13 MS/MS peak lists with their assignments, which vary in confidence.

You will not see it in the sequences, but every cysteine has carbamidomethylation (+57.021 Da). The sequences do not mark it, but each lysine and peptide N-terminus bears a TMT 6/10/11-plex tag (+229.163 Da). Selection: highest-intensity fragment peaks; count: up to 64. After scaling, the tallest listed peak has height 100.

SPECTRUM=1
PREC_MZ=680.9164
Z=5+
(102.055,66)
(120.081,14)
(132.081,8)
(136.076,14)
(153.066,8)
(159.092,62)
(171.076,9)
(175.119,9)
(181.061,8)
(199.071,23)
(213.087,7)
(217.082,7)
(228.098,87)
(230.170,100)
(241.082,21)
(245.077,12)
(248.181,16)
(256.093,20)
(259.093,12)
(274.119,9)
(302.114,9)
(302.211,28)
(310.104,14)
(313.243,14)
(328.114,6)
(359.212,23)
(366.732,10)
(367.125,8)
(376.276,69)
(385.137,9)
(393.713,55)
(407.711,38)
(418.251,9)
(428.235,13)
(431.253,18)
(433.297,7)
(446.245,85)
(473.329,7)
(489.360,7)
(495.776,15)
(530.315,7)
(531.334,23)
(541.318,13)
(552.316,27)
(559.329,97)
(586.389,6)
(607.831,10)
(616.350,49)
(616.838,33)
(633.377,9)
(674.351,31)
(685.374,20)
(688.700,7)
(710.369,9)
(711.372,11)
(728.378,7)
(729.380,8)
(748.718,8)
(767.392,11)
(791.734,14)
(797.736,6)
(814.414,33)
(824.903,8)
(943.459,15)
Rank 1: ESLGS[Phospho]EEES[Phospho]GKDWDELEEEARK isolated at M+1 (prob. 99%)
Elemental formula: C129[13C]12H224N31[15N]3O58P2; Residues the ladder does not order: S5-K11, A20-R21
Fragment matches: y1 376.276, y3²⁺ 302.211, y4²⁺ 366.732, y5²⁺ 431.253, y6²⁺ 495.776, y7²⁺ 552.316, y8²⁺ 616.838, y9²⁺ 674.351, y10²⁺ 767.392, y11²⁺ 824.903, b1 359.212, b2 446.245, b3 559.329, b4 616.350, y3-NH3 586.389, y8-H2O²⁺ 607.831, b2-H2O 428.235, b3-H2O 541.318, b5-H3PO4 685.374, b6-H3PO4 814.414, b7-H3PO4 943.459, a2 418.251, a3 531.334, int DE-CO 217.082, int EE-H2O 241.082, int DE 245.077, int EE 259.093, int DW-CO 274.119, int DW 302.114, int GKD 530.315, immonium E 102.055, immonium W 159.092, intact tag 230.170

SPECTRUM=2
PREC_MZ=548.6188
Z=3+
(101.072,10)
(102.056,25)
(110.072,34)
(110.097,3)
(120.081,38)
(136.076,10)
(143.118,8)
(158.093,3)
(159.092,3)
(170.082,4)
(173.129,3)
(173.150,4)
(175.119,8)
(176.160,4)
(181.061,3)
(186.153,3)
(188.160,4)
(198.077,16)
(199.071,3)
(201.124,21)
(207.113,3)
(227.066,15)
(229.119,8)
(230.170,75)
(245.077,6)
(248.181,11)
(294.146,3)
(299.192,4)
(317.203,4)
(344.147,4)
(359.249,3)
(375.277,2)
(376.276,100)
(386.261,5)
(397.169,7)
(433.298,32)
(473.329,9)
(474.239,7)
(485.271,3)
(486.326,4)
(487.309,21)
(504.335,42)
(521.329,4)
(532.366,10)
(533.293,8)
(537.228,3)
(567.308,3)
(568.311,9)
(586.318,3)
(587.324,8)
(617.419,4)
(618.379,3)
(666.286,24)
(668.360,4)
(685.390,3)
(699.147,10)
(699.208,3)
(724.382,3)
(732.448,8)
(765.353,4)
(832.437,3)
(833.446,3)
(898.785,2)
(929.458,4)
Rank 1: S[Phospho]WTVEDLQK (prob. 90%); alternatively SWT[Phospho]VEDLQK (prob. 10%)
Same sequence; the site is what is uncertain.
Elemental formula: C65[13C]8H117N14[15N]2O24P; Residues the ladder does not order: W2-E5
Fragment matches (best match): y1 376.276, y2 504.335, y3 617.419, y4 732.448, b1 397.169, y1-NH3 359.249, y2-H2O 486.326, y2-NH3 487.309, b2-H3PO4 485.271, b3-H3PO4 586.318, b3-H2O 666.286, b4-H3PO4 685.390, b4-H2O 765.353, b6-H3PO4 929.458, int VED 344.147, immonium Q 101.072, immonium E 102.056, immonium W 159.092, intact tag 230.170

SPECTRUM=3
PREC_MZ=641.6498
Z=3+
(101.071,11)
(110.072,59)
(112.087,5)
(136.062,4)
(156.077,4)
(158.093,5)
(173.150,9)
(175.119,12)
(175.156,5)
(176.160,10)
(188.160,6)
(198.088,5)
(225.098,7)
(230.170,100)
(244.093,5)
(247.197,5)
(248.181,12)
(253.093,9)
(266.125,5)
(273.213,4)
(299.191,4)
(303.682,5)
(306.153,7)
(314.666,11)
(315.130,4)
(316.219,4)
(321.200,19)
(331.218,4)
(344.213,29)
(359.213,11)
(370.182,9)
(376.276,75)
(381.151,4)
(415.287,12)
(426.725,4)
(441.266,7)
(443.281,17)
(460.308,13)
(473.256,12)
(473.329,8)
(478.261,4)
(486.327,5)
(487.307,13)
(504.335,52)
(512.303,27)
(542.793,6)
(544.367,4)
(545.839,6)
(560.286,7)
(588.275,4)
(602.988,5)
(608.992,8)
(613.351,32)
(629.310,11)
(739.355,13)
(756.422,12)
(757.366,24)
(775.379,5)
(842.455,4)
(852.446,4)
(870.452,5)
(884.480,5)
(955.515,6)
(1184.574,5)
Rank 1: ENSS[Phospho]QIAQDHQK (prob. 90%); alternatively ENS[Phospho]SQIAQDHQK (prob. 5%)
Same sequence; the site is what is uncertain.
Elemental formula: C71[13C]8H130N21[15N]2O30P; Residues the ladder does not order: S4-I6
Fragment matches (best match): y1 376.276, y2 504.335, y3²⁺ 321.200, y4 756.422, y5 884.480, y6 955.515, y6²⁺ 478.261, b1 359.213, b2 473.256, b3 560.286, y2-H2O 486.327, y2-NH3 487.307, b4-H3PO4 629.310, b5-H3PO4 757.366, b6-H3PO4 870.452, b9-H3PO4 1184.574, a1 331.218, precursor-H3PO4³⁺ 608.992, int DH-CO 225.098, int QD 244.093, int DH 253.093, int HQ 266.125, int AQD 315.130, int QDH 381.151, immonium Q 101.071, immonium H 110.072, intact tag 230.170

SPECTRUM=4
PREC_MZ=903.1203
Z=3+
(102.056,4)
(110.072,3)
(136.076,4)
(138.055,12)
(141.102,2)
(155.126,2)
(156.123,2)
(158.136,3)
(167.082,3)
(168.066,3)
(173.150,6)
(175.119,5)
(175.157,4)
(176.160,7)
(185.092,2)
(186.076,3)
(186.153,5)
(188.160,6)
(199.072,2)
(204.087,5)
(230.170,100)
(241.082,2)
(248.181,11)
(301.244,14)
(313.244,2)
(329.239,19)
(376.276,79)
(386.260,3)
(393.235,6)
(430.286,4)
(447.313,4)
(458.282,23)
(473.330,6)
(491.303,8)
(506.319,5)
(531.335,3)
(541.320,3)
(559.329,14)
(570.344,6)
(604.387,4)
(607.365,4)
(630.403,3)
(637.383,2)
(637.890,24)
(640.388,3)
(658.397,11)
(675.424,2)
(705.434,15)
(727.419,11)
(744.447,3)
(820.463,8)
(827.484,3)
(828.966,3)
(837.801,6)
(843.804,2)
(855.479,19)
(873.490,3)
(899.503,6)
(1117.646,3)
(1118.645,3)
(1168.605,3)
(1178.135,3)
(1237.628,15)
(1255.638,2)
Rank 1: VETVS[Phospho]QPSES[Phospho]PKDTIDK (prob. 60%); alternatively VETVSQPS[Phospho]ES[Phospho]PKDTIDK (prob. 30%)
Same sequence; the site is what is uncertain.
Fragment matches (best match): y1 376.276, y2 491.303, y3 604.387, y4 705.434, y5 820.463, y7²⁺ 637.890, b1 329.239, b2 458.282, b3 559.329, b4 658.397, y11-H3PO4²⁺ 828.966, b3-H2O 541.320, b4-H2O 640.388, b5-H3PO4 727.419, b6-H3PO4 855.479, b9-H3PO4 1168.605, a1 301.244, a2 430.286, a3 531.335, a4 630.403, int PS-H2O 167.082, int PS 185.092, int PKD 570.344, int PKDTID 899.503, immonium E 102.056, intact tag 230.170

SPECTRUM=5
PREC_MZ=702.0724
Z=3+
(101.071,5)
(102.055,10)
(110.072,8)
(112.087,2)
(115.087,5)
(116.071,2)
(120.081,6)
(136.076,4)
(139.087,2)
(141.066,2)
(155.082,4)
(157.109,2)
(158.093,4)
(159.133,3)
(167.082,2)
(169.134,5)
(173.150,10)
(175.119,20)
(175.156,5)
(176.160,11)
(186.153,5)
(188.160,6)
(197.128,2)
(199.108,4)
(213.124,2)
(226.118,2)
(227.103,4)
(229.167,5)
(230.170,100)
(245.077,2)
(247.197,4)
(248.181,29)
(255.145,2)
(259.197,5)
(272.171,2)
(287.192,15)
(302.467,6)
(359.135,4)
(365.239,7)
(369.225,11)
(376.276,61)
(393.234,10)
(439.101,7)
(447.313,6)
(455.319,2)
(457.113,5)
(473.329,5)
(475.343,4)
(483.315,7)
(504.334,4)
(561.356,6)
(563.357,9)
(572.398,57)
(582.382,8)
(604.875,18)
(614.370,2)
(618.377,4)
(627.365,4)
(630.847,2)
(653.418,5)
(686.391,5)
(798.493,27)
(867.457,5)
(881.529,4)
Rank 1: GPVVAKDT[Phospho]PEPVK (prob. 99%)
Elemental formula: C84[13C]12H162N18[15N]3O28P; Residues the ladder does not order: P2-V3, K6-D7, P9-E10
Fragment matches: y1 376.276, y2 475.343, y3 572.398, y5 798.493, b1 287.192, b3 483.315, b4 582.382, b5 653.418, b7²⁺ 563.357, y6-H3PO4 881.529, b8-H3PO4²⁺ 604.875, a1 259.197, a3 455.319, immonium E 102.055, intact tag 230.170

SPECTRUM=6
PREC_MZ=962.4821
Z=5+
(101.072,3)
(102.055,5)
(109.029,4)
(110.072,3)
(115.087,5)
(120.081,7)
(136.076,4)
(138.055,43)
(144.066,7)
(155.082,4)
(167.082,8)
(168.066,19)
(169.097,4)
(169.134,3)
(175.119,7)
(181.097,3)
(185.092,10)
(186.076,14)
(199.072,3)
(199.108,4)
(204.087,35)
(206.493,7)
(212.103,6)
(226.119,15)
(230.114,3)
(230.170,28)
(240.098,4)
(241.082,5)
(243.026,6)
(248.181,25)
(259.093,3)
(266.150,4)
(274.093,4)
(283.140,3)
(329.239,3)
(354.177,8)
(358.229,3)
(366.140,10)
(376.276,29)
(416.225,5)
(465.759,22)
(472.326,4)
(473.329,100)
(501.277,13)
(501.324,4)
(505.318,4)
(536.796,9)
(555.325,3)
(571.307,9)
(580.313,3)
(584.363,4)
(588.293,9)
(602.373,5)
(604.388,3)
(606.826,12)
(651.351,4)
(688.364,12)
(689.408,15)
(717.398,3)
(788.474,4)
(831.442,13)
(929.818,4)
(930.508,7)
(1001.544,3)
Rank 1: unknown

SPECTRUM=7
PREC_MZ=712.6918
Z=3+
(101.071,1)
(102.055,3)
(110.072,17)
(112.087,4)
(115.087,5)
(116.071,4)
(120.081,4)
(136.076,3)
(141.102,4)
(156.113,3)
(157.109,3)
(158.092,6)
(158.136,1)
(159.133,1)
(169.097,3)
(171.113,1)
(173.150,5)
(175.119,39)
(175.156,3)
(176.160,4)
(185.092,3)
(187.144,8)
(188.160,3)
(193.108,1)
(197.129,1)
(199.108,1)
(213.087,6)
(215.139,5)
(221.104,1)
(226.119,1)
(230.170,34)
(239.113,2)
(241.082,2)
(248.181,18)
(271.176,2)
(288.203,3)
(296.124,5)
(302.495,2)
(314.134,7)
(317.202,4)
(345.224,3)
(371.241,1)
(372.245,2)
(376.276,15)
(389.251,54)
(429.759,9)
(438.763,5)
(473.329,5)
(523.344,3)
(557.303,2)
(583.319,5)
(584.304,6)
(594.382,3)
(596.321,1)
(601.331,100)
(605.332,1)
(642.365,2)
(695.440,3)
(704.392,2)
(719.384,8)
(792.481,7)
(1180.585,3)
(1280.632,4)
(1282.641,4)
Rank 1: SKS[Phospho]DSYTLDPDTLR (prob. 85%); alternatively S[Phospho]KSDSYTLDPDTLR (prob. 5%)
Same sequence; the site is what is uncertain.
Elemental formula: C83[13C]8H149N20[15N]2O34P; Residues the ladder does not order: K2-D4, S5-D9, P10-D11
Fragment matches (best match): y1 175.119, y2 288.203, y3 389.251, y5 601.331, y10 1180.585, b1 317.202, y1-H2O 157.109, y1-NH3 158.092, y2-NH3 271.176, y3-H2O 371.241, y5-H2O 583.319, y5-NH3 584.304, b3-H3PO4²⁺ 372.245, b4-H3PO4²⁺ 429.759, b7-H3PO4²⁺ 605.332, b9-H3PO4²⁺ 719.384, int DP-CO 185.092, int TL-CO 187.144, int TL-H2O 197.129, int DP 213.087, int TL 215.139, int PDT-H2O 296.124, int PDT 314.134, immonium R-NH3 112.087, immonium Y 136.076, intact tag 230.170

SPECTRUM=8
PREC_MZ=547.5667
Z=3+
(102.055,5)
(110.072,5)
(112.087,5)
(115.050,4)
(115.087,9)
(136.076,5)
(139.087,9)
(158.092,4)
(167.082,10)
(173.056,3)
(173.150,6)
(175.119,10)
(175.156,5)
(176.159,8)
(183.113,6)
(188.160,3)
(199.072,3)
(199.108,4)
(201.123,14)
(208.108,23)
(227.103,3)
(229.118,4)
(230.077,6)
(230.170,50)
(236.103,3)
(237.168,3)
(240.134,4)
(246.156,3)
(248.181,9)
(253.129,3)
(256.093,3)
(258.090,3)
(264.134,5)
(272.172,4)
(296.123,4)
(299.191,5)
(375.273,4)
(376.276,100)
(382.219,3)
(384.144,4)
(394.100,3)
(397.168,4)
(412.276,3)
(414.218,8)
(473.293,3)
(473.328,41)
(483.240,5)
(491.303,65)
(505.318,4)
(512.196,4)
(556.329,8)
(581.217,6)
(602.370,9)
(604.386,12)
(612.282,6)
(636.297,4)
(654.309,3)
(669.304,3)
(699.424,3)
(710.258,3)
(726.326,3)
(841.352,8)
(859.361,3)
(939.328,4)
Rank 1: S[Phospho]DS[Phospho]EGGDLDK (prob. 99%)
Elemental formula: C55[13C]8H105N13[15N]2O31P2; Residues the ladder does not order: S3-D7
Fragment matches: y1 376.276, y2 491.303, y2²⁺ 246.156, y3 604.386, b1 397.168, b2 512.196, y2-H2O 473.293, b2-H3PO4 414.218, b3-H3PO4 581.217, b4-H3PO4 710.258, b7-H3PO4 939.328, int GGD 230.077, immonium E 102.055, intact tag 230.170

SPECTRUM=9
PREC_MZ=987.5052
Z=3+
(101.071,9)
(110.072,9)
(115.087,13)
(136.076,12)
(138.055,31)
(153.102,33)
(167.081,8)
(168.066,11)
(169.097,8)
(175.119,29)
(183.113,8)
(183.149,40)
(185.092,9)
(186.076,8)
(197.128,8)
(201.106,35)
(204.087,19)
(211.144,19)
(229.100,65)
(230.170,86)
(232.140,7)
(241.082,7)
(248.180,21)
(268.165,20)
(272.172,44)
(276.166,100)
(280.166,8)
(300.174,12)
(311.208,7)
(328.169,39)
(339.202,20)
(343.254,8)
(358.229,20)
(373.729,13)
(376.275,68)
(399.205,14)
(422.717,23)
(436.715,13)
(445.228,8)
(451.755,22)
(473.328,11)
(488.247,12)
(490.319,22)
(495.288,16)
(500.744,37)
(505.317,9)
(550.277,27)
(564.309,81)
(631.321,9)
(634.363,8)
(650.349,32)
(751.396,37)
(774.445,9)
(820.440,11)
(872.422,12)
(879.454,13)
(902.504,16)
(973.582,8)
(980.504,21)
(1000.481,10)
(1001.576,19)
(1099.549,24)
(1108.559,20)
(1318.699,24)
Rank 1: QHS[Phospho]PIQVPMVAGSPLGATQTCNK isolated at M+1 (prob. 99%)
Elemental formula: C118[13C]8H210N33[15N]2O40PS2; Residues the ladder does not order: S3-I5, P8-S13, P14-L15, G16-A17
Fragment matches: y1 376.275, y2 490.319, y3 650.349, y4 751.396, y5 879.454, y6 980.504, y8 1108.559, y10 1318.699, b1 358.229, b2 495.288, b5 872.422, b5²⁺ 436.715, b6 1000.481, b6²⁺ 500.744, b7 1099.549, b7²⁺ 550.277, b3-H3PO4 564.309, b5-H3PO4 774.445, b6-H3PO4 902.504, b6-H3PO4²⁺ 451.755, b7-H3PO4 1001.576, int PLG 268.165, int VPM 328.169, int PIQ 339.202, int PMVA 399.205, immonium Q 101.071, immonium H 110.072, intact tag 230.170

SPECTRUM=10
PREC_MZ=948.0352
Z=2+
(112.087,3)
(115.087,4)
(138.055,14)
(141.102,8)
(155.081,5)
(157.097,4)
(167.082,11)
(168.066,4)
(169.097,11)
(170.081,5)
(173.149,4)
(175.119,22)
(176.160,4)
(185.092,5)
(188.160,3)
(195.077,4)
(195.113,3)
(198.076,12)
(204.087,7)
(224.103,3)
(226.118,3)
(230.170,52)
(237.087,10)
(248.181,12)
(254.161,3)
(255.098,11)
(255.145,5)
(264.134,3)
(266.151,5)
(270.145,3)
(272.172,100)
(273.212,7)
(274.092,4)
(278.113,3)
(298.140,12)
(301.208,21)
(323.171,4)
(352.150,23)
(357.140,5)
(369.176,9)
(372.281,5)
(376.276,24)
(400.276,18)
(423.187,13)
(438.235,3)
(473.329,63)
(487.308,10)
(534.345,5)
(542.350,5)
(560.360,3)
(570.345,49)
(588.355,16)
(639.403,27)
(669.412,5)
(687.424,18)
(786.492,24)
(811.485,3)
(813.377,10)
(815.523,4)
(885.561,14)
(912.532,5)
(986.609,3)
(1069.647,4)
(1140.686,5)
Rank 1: AVSTVVVTTAPS[Phospho]PK (prob. 80%); alternatively AVSTVVVTT[Phospho]APSPK (prob. 20%)
Same sequence; the site is what is uncertain.
Fragment matches (best match): y1 376.276, y2 473.329, b1 301.208, b2 400.276, b3 487.308, b4 588.355, b5 687.424, b6 786.492, b7 885.561, b8 986.609, y3-H3PO4 542.350, y4-H3PO4 639.403, y6-H3PO4 811.485, y7-H3PO4 912.532, b4-H2O 570.345, b5-H2O 669.412, b9-H2O 1069.647, b10-H2O 1140.686, a1 273.212, a2 372.281, a4 560.360, int AP-CO 141.102, int AP 169.097, int TAP 270.145, intact tag 230.170

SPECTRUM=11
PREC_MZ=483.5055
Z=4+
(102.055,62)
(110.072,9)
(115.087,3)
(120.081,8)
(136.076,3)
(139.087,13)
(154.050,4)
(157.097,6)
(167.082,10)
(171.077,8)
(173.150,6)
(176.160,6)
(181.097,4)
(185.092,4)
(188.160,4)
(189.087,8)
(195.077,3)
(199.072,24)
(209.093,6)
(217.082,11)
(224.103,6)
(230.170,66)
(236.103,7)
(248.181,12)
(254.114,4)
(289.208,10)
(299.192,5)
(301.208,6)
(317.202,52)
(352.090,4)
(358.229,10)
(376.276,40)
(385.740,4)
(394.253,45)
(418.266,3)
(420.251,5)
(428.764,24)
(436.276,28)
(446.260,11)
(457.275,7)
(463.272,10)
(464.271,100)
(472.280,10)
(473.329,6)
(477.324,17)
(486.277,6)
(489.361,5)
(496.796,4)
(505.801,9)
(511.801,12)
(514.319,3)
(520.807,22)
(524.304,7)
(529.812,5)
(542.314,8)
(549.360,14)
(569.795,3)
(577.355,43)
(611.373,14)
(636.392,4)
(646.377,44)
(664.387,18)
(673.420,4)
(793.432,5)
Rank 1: SFLSEPSS[Phospho]PGRTK (prob. 95%)
Elemental formula: C76[13C]8H138N19[15N]2O28P; Residues the ladder does not order: P6-S8, P9-R11
Fragment matches: y1 376.276, y2 477.324, y5²⁺ 394.253, y8²⁺ 569.795, b1 317.202, b2 464.271, b3 577.355, b4 664.387, b5 793.432, y4-NH3 673.420, y5-NH3²⁺ 385.740, y6-H3PO4²⁺ 428.764, y7-H3PO4²⁺ 472.280, y8-H3PO4²⁺ 520.807, b2-H2O 446.260, b4-H2O 646.377, a1 289.208, a2 436.276, a3 549.360, a4 636.392, int PS-CO 157.097, int PS-H2O 167.082, int PS 185.092, int SE-CO 189.087, int SE-H2O 199.072, int SE 217.082, int PSS[Phospho] 352.090, immonium E 102.055, immonium F 120.081, intact tag 230.170

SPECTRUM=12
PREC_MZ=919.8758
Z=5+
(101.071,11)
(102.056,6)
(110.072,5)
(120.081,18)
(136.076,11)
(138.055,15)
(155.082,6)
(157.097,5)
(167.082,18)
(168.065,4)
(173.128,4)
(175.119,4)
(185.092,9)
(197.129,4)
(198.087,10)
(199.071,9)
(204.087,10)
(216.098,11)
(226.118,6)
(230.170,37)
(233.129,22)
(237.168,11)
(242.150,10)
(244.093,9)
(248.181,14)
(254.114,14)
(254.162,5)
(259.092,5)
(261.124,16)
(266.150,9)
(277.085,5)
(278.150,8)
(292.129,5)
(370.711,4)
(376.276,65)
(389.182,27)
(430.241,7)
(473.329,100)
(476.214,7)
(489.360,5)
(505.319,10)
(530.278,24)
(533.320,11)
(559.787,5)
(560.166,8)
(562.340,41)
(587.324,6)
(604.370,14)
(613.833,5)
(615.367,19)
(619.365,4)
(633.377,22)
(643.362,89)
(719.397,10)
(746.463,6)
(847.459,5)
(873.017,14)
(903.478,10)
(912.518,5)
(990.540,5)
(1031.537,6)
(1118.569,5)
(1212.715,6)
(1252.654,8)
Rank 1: no reliable match

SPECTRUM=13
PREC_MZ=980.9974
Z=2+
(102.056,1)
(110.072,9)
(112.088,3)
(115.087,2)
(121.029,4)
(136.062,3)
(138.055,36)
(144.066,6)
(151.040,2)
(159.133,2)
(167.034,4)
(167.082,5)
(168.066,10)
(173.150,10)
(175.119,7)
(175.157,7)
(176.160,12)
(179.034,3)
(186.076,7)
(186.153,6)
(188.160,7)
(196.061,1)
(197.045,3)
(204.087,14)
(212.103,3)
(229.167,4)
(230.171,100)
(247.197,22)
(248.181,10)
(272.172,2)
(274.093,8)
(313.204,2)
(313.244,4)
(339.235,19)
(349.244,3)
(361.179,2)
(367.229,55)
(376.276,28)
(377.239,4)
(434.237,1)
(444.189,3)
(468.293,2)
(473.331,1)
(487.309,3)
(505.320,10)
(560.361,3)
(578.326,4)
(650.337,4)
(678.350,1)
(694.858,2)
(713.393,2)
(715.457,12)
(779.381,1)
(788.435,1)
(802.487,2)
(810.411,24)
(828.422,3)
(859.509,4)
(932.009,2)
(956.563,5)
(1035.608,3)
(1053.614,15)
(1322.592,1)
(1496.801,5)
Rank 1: HPNYS[Phospho]PPGSPIEK (prob. 99%)
Elemental formula: C80[13C]8H136N19[15N]2O27P; Residues the ladder does not order: P2-N3, Y4-S5, P10-I11
Fragment matches: y1 376.276, y2 505.320, y4 715.457, y5 802.487, y6 859.509, y7 956.563, y8 1053.614, b1 367.229, b3 578.326, y2-H2O 487.309, y8-H2O 1035.608, y12-H3PO4 1496.801, b5-H3PO4 810.411, a1 339.235, precursor-H3PO4²⁺ 932.009, immonium E 102.056, immonium H 110.072, intact tag 230.171

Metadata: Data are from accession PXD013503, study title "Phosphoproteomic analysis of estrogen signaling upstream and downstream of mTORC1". Taxon: Homo sapiens. The instrument was Q Exactive.